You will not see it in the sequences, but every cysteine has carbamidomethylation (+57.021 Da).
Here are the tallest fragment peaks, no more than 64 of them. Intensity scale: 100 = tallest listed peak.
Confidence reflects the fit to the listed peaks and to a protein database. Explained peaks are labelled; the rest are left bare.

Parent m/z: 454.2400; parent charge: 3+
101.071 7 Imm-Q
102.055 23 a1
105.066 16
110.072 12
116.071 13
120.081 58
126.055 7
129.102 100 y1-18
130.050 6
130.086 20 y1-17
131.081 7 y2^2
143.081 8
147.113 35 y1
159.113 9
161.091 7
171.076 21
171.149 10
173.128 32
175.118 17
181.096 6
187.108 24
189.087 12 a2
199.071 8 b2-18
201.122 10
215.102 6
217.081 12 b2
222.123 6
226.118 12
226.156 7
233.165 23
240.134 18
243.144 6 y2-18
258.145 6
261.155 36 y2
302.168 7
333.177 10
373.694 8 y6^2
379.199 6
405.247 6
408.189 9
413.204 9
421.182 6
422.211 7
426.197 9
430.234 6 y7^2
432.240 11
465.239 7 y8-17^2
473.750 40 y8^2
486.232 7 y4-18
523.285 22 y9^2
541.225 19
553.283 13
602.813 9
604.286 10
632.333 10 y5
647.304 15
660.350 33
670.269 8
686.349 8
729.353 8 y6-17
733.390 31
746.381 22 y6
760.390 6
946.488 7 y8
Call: ESVVSINKQDNK
How sure: 0.99
Also possible: n/a
Chemical formula: C56H97N17O22
Theoretical neutral mass: 1359.6994 Da
Backbone bonds with an ion: 8 of 11
Organism: Mus musculus

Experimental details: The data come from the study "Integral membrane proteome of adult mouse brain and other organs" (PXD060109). The sample material stems from Mus musculus. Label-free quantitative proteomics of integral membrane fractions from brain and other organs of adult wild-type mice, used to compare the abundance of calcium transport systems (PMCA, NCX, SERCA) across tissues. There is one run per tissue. Sample details: genotype: wild type; material: spleen; extract: integral membrane fraction (carbonate-extracted); time: adult. Proteins were cut into peptides with trypsin.